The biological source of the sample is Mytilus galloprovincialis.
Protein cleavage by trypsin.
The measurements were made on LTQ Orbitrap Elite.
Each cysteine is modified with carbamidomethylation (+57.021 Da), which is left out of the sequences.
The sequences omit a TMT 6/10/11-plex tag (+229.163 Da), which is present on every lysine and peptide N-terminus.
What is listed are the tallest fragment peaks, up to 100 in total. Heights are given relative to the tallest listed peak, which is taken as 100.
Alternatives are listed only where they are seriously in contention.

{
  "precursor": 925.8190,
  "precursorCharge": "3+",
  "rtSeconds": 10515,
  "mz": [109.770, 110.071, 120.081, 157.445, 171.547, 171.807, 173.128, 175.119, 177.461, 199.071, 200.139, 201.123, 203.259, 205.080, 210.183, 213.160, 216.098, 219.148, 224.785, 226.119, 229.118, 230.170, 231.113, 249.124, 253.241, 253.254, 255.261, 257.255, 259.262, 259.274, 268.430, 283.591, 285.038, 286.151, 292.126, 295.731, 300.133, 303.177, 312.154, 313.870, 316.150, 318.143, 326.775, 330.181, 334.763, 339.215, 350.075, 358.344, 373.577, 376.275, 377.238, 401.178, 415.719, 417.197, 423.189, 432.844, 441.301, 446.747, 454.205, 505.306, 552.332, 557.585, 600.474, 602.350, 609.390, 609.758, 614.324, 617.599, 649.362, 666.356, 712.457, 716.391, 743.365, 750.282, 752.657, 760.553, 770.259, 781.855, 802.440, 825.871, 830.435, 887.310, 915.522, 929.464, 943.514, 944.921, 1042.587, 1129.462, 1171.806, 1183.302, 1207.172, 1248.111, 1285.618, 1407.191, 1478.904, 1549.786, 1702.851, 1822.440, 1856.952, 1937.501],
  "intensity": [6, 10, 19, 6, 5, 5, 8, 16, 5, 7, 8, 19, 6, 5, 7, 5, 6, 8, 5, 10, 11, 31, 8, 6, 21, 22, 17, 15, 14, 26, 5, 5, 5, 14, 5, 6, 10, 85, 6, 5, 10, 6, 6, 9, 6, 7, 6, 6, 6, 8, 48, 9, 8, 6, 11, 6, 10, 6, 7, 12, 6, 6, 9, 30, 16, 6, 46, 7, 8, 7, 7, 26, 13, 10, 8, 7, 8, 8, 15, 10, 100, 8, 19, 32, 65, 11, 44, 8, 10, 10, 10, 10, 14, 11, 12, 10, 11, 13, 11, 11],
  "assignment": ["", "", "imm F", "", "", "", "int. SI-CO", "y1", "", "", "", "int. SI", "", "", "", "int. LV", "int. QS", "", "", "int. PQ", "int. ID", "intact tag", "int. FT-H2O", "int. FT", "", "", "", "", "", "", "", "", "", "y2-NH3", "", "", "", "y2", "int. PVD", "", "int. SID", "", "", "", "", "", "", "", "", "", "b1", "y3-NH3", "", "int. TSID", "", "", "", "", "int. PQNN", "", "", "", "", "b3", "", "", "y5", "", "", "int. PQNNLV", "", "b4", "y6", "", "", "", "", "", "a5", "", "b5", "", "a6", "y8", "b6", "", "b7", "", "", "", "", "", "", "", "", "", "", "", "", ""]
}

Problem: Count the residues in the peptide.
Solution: 22 residues in total.

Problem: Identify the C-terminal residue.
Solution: R, that is, arginine.

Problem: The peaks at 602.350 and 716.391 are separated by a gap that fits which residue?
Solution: The difference is 114.041, which corresponds to asparagine (N), residue mass 114.043.

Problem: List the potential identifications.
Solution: FPQNNLVFTSIDIQSVEPVDQR (prob. 99%)